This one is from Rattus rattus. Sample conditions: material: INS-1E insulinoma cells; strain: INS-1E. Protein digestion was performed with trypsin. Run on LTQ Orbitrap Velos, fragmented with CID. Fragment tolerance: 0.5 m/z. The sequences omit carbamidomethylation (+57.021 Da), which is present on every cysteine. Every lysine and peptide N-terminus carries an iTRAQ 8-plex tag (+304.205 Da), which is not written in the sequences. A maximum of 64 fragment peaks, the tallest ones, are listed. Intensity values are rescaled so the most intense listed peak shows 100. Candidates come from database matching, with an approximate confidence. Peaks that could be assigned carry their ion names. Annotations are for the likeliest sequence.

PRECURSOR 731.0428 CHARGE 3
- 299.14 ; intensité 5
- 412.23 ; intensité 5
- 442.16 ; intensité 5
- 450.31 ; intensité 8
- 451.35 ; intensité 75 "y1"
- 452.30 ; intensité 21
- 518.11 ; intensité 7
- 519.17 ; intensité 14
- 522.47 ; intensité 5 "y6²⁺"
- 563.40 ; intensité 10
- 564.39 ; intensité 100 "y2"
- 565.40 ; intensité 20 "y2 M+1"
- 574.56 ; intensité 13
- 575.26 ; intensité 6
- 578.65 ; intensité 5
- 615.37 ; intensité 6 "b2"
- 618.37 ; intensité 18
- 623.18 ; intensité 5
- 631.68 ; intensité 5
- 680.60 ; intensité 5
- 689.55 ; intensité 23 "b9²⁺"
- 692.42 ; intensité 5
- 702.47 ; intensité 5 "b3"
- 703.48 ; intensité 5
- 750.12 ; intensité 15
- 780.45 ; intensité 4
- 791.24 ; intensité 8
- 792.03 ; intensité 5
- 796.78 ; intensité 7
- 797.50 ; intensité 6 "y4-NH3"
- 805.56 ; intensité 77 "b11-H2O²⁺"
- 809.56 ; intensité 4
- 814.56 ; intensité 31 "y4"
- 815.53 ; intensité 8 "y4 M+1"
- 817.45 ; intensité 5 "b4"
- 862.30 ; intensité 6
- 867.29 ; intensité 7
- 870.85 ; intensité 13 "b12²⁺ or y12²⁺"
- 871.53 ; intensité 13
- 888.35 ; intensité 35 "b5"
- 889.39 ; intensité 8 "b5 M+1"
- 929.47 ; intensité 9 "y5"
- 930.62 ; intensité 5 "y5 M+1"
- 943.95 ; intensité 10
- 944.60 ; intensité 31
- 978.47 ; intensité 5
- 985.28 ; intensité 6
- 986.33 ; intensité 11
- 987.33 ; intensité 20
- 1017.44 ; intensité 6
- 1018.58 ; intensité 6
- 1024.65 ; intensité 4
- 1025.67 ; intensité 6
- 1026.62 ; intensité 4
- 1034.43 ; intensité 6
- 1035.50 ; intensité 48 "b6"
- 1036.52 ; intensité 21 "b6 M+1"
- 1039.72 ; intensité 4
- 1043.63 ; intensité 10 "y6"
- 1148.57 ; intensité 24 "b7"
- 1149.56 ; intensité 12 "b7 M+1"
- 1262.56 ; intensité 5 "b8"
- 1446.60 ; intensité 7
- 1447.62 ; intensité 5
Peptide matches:
* M(ox)YSDAFLNDSYLK (99%)
Molecular formula: C85[13C]14H151N21[15N]2O30S | Calculated monoisotopic mass: 2190.1128 Da | Mass error: -2.9 ppm | Explained intensity: 62% | Order not shown by the fragments: M1-Y2, S10-Y11